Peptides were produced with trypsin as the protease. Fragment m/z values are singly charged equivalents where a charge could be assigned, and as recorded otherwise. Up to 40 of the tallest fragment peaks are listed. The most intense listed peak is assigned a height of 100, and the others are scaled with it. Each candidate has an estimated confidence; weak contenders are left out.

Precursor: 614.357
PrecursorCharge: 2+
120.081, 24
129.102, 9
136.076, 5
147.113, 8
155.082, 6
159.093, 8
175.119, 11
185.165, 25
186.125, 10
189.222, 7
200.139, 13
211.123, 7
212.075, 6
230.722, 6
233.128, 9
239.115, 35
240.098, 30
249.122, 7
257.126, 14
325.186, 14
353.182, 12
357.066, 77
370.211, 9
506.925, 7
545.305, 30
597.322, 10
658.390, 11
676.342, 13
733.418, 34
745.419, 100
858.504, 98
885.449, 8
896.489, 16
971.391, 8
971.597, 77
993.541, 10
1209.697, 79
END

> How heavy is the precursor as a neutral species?
Applying (m/z − 1.00728) × 2 yields 1226.699 Da.

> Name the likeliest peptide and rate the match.
QQILSILQER
P(correct): 99%

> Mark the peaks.
y6 at 745.419 | y7 at 858.504 | y8 at 971.597 | b2-H2O at 239.115 | y4 at 545.305 | b2-NH3 at 240.098 | b2 at 257.126 | b3-NH3 at 353.182 | y1 at 175.119 | y5 at 658.390 | b3 at 370.211

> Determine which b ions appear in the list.
b2 and b3.

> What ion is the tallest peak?
The signal at m/z 745.419 is annotated y6: the last 6 residues (SILQER), charge 1+.

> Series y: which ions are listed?
y1, y4, y5, y6, y7 and y8.

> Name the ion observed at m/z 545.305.
At m/z 545.305: y4, corresponding to the last 4 residues (LQER), charge 1+.